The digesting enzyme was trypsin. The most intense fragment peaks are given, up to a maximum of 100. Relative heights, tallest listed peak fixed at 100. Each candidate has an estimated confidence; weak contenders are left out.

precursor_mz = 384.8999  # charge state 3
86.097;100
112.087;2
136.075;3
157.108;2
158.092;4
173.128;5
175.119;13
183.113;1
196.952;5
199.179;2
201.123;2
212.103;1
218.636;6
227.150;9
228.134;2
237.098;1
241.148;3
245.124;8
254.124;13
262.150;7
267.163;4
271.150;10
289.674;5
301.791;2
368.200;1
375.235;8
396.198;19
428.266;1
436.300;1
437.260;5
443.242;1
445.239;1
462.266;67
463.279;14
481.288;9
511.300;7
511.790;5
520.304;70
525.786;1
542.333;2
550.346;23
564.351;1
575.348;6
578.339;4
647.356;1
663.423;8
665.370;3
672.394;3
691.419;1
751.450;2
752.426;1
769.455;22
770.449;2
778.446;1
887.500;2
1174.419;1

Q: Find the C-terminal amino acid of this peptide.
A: R, arginine.

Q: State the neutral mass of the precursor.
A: From (m/z − 1.00728) × 3 we get 1151.678 Da.

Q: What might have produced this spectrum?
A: {"INRPPISLSR": "very high"}

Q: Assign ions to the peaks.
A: 175.12 y1 | 262.15 y2 | 375.24 y3 | 462.27 y4 | 575.35 y5 | 769.46 y7 | 463.28 y8^2 | 520.30 y9^2 | 228.13 b2 | 481.29 b4 | 241.15 b4^2 | 578.34 b5 | 289.67 b5^2 | 691.42 b6 | 778.45 b7 | 157.11 y1-H2O | 158.09 y1-NH3 | 245.12 y2-NH3 | 445.24 y4-NH3 | 751.45 y7-H2O | 752.43 y7-NH3 | 511.30 y9-H2O^2 | 511.79 y9-NH3^2 | 550.35 a5 | 173.13 internal IS-CO | 183.11 internal IS-H2O | 201.12 internal IS | 271.15 internal NR | 86.10 immonium L/I | 112.09 immonium R-NH3

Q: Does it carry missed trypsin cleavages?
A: There are none.

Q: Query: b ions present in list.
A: b2, b4, b5, b6 and b7.